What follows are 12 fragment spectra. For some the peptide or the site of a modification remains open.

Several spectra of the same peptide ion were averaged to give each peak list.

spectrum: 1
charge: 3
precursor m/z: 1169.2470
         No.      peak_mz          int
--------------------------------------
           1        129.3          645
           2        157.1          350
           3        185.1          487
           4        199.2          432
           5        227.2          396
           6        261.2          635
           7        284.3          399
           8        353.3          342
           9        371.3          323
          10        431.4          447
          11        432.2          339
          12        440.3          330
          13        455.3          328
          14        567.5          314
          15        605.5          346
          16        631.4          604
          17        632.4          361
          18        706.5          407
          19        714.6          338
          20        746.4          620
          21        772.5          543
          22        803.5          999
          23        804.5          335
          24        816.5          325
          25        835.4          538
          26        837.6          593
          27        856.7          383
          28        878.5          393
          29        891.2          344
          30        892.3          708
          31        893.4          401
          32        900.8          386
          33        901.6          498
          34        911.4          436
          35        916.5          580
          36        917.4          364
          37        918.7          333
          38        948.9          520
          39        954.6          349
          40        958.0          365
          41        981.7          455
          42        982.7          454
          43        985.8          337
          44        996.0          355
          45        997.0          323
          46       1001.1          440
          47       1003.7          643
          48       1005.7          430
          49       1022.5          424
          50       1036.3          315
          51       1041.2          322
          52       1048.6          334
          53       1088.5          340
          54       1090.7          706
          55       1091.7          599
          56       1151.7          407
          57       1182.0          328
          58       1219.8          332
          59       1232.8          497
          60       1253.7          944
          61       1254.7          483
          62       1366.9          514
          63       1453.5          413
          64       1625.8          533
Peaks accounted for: 261.2 y2 | 431.4 y4 | 631.4 y6 | 746.4 y7 | 803.5 y8 | 916.5 y9 | 1003.7 y10 | 1090.7 y11 | 1253.7 y12 | 1366.9 y13 | 772.5 b13++ | 804.5 y8 iso1 | 917.4 y9 iso1 | 1091.7 y11 iso1 | 1254.7 y12 iso1
What it could be:
1) LEMAEEC[Carbamidomethyl]LLHAMDLSGLLLLYSSLGDAEGINK (90%)
Molecular formula: C152H249N37O51S3 | Calculated monoisotopic mass: 3504.7190 Da | Residues whose order the peaks leave open: L1-D13, L14-L19, A27-E28, G29-I30, N31-K32

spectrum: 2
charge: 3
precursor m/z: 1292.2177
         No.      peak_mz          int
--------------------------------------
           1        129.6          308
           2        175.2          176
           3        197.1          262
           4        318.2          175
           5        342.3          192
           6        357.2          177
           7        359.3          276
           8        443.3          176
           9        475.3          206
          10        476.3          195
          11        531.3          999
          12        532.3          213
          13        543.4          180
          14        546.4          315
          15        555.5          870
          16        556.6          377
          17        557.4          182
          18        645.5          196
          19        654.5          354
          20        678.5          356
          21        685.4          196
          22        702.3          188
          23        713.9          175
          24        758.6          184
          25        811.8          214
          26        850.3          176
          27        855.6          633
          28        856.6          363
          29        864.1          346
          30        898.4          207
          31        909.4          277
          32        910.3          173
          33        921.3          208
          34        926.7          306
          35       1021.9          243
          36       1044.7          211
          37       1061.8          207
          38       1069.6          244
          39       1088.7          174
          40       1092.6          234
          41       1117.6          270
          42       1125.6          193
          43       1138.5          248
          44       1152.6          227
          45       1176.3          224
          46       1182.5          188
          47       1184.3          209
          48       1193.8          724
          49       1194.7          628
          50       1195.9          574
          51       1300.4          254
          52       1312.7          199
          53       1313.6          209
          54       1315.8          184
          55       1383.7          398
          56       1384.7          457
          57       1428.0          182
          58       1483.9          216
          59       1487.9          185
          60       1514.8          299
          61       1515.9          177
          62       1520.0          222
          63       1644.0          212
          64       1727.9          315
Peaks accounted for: 175.2 y1 | 531.3 y4 | 678.5 y5 | 909.4 y7 | 1313.6 y10 | 1384.7 y11 | 1727.9 y14 | 1088.7 y18++ | 357.2 b3 | 685.4 b6 | 926.7 b8 | 1483.9 b27++ | 318.2 y2-NH3 | 1069.6 b9-NH3 | 1125.6 b10-H2O | 532.3 y4 iso1 | 910.3 y7 iso1
What it could be:
1) RAEAPC[Carbamidomethyl]QIC[Carbamidomethyl]GDEVGVGFDGEPFVAC[Carbamidomethyl]N[Deamidated]EC[Carbamidomethyl]AFPVC[Carbamidomethyl]R (80%)
2) RAEAPC[Carbamidomethyl]Q[Deamidated]IC[Carbamidomethyl]GDEVGVGFDGEPFVAC[Carbamidomethyl]NEC[Carbamidomethyl]AFPVC[Carbamidomethyl]R (10%)

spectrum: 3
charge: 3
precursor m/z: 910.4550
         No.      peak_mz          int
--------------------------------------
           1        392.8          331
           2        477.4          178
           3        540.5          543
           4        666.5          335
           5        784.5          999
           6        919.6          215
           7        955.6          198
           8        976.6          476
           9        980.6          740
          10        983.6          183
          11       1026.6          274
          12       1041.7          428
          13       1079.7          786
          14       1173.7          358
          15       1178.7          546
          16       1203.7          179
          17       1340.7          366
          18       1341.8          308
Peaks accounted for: 666.5 y5 | 983.6 y8 | 1203.7 y10 | 784.5 b8 | 392.8 b8++ | 980.6 b10 | 1079.7 b11 | 540.5 b11++ | 1178.7 b12
What it could be:
1) RDLGAEAAPVVVFGGSYGGM[Oxidation]LASWFR (90%)
Molecular formula: C124H185N33O35S | Calculated monoisotopic mass: 2728.3432 Da | Residues whose order the peaks leave open: R1-A8, P9-V10, F13-S16, Y17-G18, G19-L21, A22-R26

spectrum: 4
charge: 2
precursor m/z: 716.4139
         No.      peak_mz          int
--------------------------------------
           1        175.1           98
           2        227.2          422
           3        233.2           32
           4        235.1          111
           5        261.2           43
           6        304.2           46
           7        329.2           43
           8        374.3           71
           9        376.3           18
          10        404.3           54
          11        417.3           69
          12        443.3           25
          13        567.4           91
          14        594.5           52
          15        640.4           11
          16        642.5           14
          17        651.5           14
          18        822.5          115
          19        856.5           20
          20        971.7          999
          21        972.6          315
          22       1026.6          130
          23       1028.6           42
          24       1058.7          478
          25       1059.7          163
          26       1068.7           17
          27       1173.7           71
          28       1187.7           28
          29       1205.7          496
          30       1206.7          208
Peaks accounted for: 175.1 y1 | 304.2 y2 | 417.3 y3 | 971.7 y9 | 1058.7 y10 | 1205.7 y11 | 227.2 b2 | 374.3 b3 | 856.5 y8-H2O | 1187.7 y11-H2O | 594.5 y11-H2O++ | 443.3 b4-H2O | 972.6 y9 iso1 | 1059.7 y10 iso1 | 1206.7 y11 iso1
What it could be:
1) LLFSPSSAVLLER (99%)
Molecular formula: C66H110N16O19 | Calculated monoisotopic mass: 1430.8133 Da | Residues whose order the peaks leave open: P5-L10

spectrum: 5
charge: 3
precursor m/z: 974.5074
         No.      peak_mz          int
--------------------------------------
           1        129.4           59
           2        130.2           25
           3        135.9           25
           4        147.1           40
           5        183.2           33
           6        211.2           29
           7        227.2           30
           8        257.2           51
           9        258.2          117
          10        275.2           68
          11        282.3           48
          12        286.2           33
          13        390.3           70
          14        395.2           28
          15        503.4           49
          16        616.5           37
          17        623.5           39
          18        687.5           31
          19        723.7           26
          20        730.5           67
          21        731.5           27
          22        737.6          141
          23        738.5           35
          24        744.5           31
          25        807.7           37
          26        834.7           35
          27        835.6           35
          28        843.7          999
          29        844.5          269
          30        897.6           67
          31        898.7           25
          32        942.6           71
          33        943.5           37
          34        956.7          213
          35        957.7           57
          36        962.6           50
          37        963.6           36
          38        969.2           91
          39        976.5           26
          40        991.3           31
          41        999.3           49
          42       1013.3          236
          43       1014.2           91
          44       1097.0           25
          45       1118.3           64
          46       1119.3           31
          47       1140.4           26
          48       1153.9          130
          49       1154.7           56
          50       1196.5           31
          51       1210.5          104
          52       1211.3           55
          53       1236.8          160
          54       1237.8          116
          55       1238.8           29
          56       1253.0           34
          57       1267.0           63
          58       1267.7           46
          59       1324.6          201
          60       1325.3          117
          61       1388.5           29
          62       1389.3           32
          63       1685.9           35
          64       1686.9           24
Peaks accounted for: 147.1 y1 | 275.2 y2 | 390.3 y3 | 503.4 y4 | 616.5 y5 | 687.5 y6 | 897.6 y8 | 1236.8 y11 | 286.2 b2 | 730.5 b6 | 942.6 b8 | 623.5 b10++ | 737.6 b12++ | 1685.9 b14 | 843.7 b14++ | 956.7 b16++ | 1013.3 b17++ | 1118.3 b19++ | 1153.9 b20++ | 1210.5 b21++ | 1267.0 b22++ | 1324.6 b23++ | 1388.5 b24++ | 257.2 y2-H2O | 258.2 a2 or y2-NH3 | 731.5 b6 iso1 | 898.7 y8 iso1 | 943.5 b8 iso1 | 1237.8 y11 iso1 | 1686.9 b14 iso1
What it could be:
1) REIMAEPDRFVEPDPELPLALLDQK (99%)
Molecular formula: C130H209N33O41S | Calculated monoisotopic mass: 2920.5004 Da | Residues whose order the peaks leave open: R1-E2, I3-E6, P7-D8, R9-F10, V11-E12, P13-D14, P15-E16, P18-L19

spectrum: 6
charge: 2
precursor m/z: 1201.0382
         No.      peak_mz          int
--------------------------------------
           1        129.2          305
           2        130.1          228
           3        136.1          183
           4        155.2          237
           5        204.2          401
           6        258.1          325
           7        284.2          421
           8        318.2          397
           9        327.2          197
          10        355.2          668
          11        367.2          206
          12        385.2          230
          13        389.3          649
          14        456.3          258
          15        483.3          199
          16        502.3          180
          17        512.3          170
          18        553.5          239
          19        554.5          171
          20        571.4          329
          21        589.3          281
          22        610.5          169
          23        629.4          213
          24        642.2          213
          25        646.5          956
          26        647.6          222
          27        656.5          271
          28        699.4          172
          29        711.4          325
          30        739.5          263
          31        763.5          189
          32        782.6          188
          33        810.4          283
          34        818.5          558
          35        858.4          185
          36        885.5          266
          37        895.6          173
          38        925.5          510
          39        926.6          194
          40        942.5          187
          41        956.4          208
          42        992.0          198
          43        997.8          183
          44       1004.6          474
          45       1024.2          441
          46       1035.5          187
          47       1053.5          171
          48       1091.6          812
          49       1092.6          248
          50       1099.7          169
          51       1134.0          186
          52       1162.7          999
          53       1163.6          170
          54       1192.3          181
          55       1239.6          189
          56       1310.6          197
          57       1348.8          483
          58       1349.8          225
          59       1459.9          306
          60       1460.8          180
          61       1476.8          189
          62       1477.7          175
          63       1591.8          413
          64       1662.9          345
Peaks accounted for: 204.2 y2 | 318.2 y3 | 389.3 y4 | 502.3 y5 | 589.3 y6 | 646.5 y7 | 818.5 y9 | 1004.6 y11 | 1091.6 y12 | 1162.7 y13 | 1348.8 y14 | 1476.8 y15 | 1591.8 y16 | 1662.9 y17 | 1024.2 y20++ | 155.2 b2 | 284.2 b3 | 355.2 b4 | 553.5 b6 | 739.5 b7 | 810.4 b8 | 925.5 b9 | 1053.5 b10 | 1239.6 b11 | 1310.6 b12 | 129.2 y1-H2O | 571.4 y6-H2O | 629.4 y7-NH3 | 1035.5 b10-H2O | 327.2 a4 | 711.4 a7 | 1192.3 precursor-H2O++ | 647.6 y7 iso1 | 926.6 b9 iso1 | 1092.6 y12 iso1 | 1163.6 y13 iso1 | 1349.8 y14 iso1 | 1477.7 y15 iso1
What it could be:
1) PGEAPTWADQWASGEGDGSIANGK (99%)
Molecular formula: C103H149N29O38 | Calculated monoisotopic mass: 2400.0618 Da | Residues whose order the peaks leave open: P1-G2, P5-T6, G14-E15, G16-D17, G23-K24

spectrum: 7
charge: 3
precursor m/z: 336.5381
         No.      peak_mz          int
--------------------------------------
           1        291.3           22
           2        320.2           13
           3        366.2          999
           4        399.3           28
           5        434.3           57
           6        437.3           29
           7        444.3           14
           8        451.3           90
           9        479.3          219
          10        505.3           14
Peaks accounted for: 366.2 b3 | 479.3 b4 | 399.3 y4-NH3 | 451.3 a4
What it could be:
1) LHDLLAVAR (75%)
2) anything else (25%)

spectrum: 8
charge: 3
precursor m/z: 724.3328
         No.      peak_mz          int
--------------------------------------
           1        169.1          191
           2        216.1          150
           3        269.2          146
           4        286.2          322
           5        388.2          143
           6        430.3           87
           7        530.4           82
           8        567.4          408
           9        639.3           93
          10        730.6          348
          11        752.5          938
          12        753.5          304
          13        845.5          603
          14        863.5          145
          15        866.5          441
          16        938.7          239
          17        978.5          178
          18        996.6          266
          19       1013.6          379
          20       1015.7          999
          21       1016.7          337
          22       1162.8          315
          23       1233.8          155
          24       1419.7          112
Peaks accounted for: 752.5 y5 | 1013.6 b8 | 1419.7 b11 | 863.5 y6-H2O | 978.5 y7-NH3 | 996.6 b8-NH3
What it could be:
1) NLHM[Oxidation]LQEMYNEWPFFR (45%)
2) NLHMLQEM[Oxidation]YNEWPFFR (10%)
3) anything else (45%)

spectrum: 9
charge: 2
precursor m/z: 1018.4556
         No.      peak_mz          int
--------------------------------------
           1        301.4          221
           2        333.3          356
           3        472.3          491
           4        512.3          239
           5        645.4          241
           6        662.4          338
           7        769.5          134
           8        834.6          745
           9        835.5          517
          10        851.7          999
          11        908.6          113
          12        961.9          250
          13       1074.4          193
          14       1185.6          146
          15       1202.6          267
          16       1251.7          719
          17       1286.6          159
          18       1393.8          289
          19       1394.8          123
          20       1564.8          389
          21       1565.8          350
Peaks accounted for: 333.3 y2 | 662.4 y5 | 834.6 y7 | 1251.7 y12 | 1393.8 y14 | 1564.8 y16 | 851.7 y17++ | 961.9 y19++ | 472.3 b4 | 1074.4 b11 | 1202.6 b13 | 645.4 y5-NH3 | 512.3 b5-NH3 | 1185.6 b13-NH3 | 1286.6 b14-NH3 | 835.5 y7 iso1 | 1394.8 y14 iso1 | 1565.8 y16 iso1
What it could be:
1) NGYHGNAAGTMGATAQSNWK (90%)
Molecular formula: C85H126N28O29S | Calculated monoisotopic mass: 2034.8966 Da | Residues whose order the peaks leave open: G2-Y3, G5-N6, G9-M11, G12-A13, T14-A15, Q16-N18, W19-K20

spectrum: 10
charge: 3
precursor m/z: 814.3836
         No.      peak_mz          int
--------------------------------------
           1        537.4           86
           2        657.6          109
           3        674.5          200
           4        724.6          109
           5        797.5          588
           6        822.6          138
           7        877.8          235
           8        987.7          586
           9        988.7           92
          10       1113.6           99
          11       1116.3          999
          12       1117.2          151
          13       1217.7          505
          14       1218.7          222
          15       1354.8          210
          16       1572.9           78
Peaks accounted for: 674.5 y6 | 1217.7 y11 | 1354.8 y12 | 1572.9 y14 | 822.6 y15++ | 987.7 y18++ | 1116.3 y21++ | 657.6 y6-NH3 | 1113.6 y10-NH3 | 877.8 y16-H2O++ | 537.4 b6-H2O | 1218.7 y11 iso1
What it could be:
1) LPAGESDQASMHSQQEADVTALR (90%)
Molecular formula: C99H161N31O39S | Calculated monoisotopic mass: 2440.1289 Da | Residues whose order the peaks leave open: L1-P2, A3-E5, S6-Q8, S10-M11, S13-A17, D18-R23

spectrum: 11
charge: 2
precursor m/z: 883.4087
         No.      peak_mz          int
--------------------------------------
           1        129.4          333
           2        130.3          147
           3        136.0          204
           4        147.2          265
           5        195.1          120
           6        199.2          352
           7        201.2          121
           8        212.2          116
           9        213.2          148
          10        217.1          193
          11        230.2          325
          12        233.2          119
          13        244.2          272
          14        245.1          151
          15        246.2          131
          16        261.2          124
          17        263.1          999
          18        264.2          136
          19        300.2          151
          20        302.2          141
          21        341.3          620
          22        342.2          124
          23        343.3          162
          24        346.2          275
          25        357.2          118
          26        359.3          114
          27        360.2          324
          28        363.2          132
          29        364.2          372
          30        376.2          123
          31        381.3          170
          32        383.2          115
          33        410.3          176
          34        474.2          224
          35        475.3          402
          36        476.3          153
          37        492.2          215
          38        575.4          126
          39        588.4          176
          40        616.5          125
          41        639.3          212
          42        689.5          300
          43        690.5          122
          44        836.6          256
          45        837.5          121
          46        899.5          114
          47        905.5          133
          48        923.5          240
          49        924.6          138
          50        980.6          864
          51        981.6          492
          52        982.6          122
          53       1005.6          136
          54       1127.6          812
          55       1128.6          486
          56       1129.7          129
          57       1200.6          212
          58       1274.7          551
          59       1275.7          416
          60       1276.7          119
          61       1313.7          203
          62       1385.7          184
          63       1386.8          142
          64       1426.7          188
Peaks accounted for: 147.2 y1 | 360.2 y3 | 475.3 y4 | 588.4 y5 | 689.5 y6 | 836.6 y7 | 923.5 y8 | 980.6 y9 | 1127.6 y10 | 1274.7 y11 | 263.1 b2 | 364.2 b3 | 492.2 b4 | 639.3 b5 | 343.3 y3-NH3 | 905.5 y8-H2O | 1385.7 y12-NH3 | 346.2 b3-H2O | 474.2 b4-H2O | 476.3 y4 iso1 | 690.5 y6 iso1 | 837.5 y7 iso1 | 924.6 y8 iso1 | 981.6 y9 iso1 | 1128.6 y10 iso1 | 1275.7 y11 iso1 | 1386.8 y12-NH3 iso1
What it could be:
1) M[Oxidation]DTQFFGSFTLDNVK (99%)
Molecular formula: C79H116N18O26S | Calculated monoisotopic mass: 1764.8029 Da | Residues whose order the peaks leave open: M1-D2, N13-V14

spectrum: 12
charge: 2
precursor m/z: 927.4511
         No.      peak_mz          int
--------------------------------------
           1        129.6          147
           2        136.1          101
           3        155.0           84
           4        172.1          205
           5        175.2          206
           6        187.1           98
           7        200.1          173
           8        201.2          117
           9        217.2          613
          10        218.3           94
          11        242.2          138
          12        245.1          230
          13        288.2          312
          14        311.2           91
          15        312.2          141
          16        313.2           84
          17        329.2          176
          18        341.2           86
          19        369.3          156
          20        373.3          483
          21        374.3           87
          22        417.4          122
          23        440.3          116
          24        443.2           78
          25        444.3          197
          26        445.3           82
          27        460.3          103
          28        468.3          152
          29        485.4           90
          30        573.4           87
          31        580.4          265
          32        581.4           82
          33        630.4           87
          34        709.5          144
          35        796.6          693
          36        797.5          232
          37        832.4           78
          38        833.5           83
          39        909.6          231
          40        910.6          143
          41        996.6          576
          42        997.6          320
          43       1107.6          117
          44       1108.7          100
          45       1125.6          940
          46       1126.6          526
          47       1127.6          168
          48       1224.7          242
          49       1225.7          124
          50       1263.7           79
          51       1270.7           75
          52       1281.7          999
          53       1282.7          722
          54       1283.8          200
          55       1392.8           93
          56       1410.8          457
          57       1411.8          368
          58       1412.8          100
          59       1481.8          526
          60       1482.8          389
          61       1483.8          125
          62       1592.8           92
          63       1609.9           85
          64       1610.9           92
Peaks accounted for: 175.2 y1 | 288.2 y2 | 417.4 y3 | 580.4 y4 | 709.5 y5 | 796.6 y6 | 909.6 y7 | 996.6 y8 | 1125.6 y9 | 1224.7 y10 | 1281.7 y11 | 1410.8 y12 | 1481.8 y13 | 1609.9 y14 | 245.1 b2 | 373.3 b3 | 444.3 b4 | 573.4 b5 | 630.4 b6 | 1107.6 y9-H2O | 1263.7 y11-H2O | 1392.8 y12-H2O | 1592.8 y14-NH3 | 217.2 a2 | 136.1 immonium Y | 374.3 b3 iso1 | 581.4 y4 iso1 | 797.5 y6 iso1 | 910.6 y7 iso1 | 997.6 y8 iso1 | 1108.7 y9-H2O iso1 | 1126.6 y9 iso1 | 1225.7 y10 iso1 | 1282.7 y11 iso1 | 1411.8 y12 iso1 | 1482.8 y13 iso1 | 1610.9 y14 iso1
What it could be:
1) MIQAEGVESLSEYELR (99%)
Molecular formula: C79H128N20O29S | Calculated monoisotopic mass: 1852.8877 Da | Residues whose order the peaks leave open: M1-I2

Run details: Species of origin: Zea mays. The spectra were recorded with HCD fragmentation. MS2 resolution: low (0.5 m/z tolerance).